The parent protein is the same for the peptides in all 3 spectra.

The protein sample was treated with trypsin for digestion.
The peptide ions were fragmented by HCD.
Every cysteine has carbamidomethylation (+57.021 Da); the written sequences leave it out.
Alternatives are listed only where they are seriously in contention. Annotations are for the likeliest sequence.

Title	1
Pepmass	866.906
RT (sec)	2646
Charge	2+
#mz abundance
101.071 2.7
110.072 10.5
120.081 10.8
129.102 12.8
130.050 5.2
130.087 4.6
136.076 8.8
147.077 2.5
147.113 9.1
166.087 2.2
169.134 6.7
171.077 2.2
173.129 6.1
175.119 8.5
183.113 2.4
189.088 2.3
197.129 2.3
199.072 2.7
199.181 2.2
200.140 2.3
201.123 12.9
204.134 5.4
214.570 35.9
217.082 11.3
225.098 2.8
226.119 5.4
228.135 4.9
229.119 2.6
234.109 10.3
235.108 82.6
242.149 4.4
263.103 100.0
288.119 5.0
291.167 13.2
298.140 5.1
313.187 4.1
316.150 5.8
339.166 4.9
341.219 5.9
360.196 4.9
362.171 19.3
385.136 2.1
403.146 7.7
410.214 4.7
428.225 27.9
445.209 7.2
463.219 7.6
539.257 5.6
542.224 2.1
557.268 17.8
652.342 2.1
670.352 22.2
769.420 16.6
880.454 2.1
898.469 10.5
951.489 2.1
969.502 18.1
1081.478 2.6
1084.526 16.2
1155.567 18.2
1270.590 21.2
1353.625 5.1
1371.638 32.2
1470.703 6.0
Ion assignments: 147.113 -> y1 +K | 204.134 -> y2 +G | 291.167 -> y3 +S | 428.225 -> y4 +H | 557.268 -> y5 +E | 670.352 -> y6 +L | 769.420 -> y7 +V | 898.469 -> y8 +E | 969.502 -> y9 +A | 1084.526 -> y10 +D | 1155.567 -> y11 +A | 1270.590 -> y12 +D | 1371.638 -> y13 +T | 1470.703 -> y14 +V | 263.103 -> b2 +DF | 362.171 -> b3 +V | 463.219 -> b4 +T | 129.102 -> y1-18 | 130.087 -> y1-17 | 410.214 -> y4-18 | 539.257 -> y5-18 | 652.342 -> y6-18 | 880.454 -> y8-18 | 951.489 -> y9-18 | 1353.625 -> y13-18 | 445.209 -> b4-18 | 235.108 -> a2 | 173.129 -> int. VT-28 | 183.113 -> int. VT-18 | 189.088 -> int. TD-28 | 199.072 -> int. TD-18 | 201.123 -> int. VT | 217.082 -> int. TD | 225.098 -> int. HS | 229.119 -> int. EV | 288.119 -> int. TDA | 298.140 -> int. VTD-18 | 316.150 -> int. VTD | 403.146 -> int. TDAD | 110.072 -> imm(H) | 120.081 -> imm(F)
Ranking:
1) DFVTDADAEVLEHSGK (prob. 99%)

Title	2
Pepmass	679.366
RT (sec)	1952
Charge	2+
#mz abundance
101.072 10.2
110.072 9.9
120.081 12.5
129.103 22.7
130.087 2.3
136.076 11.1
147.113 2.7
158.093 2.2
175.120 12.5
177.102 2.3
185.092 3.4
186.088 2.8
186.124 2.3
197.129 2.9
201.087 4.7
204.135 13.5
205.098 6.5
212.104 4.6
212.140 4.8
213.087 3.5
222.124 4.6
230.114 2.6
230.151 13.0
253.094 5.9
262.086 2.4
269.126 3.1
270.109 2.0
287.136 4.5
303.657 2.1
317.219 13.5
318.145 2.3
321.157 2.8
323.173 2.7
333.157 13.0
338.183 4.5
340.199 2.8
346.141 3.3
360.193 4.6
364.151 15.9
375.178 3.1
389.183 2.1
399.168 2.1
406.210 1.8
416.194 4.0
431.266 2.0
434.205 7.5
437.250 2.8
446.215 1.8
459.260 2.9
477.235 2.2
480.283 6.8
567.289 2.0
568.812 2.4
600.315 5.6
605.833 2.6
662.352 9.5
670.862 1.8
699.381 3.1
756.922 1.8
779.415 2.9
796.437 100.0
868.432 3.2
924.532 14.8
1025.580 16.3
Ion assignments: 175.120 -> y1 +R | 338.183 -> y2 +Y | 437.250 -> y3 +V | 600.315 -> y4 +Y | 699.381 -> y5 +V | 796.437 -> y6 +P | 924.532 -> y7 +K | 1025.580 -> y8 +T | 605.833 -> y10^2 +GQ | 205.098 -> b2 +FG | 333.157 -> b3 +Q | 434.205 -> b4 +T | 158.093 -> y1-17 | 321.157 -> y2-17 | 779.415 -> y6-17 | 568.812 -> y9-17^2 | 416.194 -> b4-18 | 177.102 -> a2 | 406.210 -> a4 | 186.088 -> int. GQ | 197.129 -> int. PV | 212.104 -> int. QT-18 | 212.140 -> int. TK-18 | 230.114 -> int. QT | 230.151 -> int. TK | 269.126 -> int. GQT-18 | 287.136 -> int. GQT | 360.193 -> int. PVY | 459.260 -> int. PVYV | 101.072 -> imm(Q) | 120.081 -> imm(F) | 136.076 -> imm(Y)
Ranking:
1) FGQTKPVYVYR (prob. 99%)

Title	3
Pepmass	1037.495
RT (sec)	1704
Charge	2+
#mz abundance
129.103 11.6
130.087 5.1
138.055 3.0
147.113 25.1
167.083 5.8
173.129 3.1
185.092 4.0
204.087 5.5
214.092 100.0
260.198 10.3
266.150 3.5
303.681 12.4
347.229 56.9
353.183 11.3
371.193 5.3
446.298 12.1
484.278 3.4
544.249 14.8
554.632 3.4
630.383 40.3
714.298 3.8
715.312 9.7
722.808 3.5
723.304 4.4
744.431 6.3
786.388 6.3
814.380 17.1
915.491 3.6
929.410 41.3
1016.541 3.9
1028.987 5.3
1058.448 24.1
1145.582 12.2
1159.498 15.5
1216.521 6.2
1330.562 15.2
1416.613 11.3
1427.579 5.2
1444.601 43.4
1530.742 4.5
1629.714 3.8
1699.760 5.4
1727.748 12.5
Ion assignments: 147.113 -> y1 +K | 260.198 -> y2 +L | 347.229 -> y3 +S | 446.298 -> y4 +V | 630.383 -> y6 +PS | 744.431 -> y7 +N | 915.491 -> y9 +GN | 1016.541 -> y10 +T | 1145.582 -> y11 +E | 1530.742 -> y15 | 544.249 -> b6 | 715.312 -> b8 +GN | 814.380 -> b9 +V | 929.410 -> b10 +D | 1058.448 -> b11 +E | 1159.498 -> b12 +T | 1216.521 -> b13 +G | 1330.562 -> b14 +N | 1444.601 -> b15 +N | 722.808 -> b15^2 | 1727.748 -> b18 +PSV | 129.103 -> y1-18 | 130.087 -> y1-17 | 1427.579 -> b15-17 | 714.298 -> b15-17^2 | 786.388 -> a9 | 1416.613 -> a15 | 1699.760 -> a18 | 1028.987 -> precursor-17^2 | 167.083 -> int. PS-18 | 185.092 -> int. PS | 371.193 -> int. PSVS | 484.278 -> int. PSVSL | 723.304 -> b15^2 13C
Ranking:
1) SRGGGEGNVDETGNNPSVSLK (prob. 99%)

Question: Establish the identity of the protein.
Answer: Transcriptional regulator ATRX (ATRX, P46100, Homo sapiens).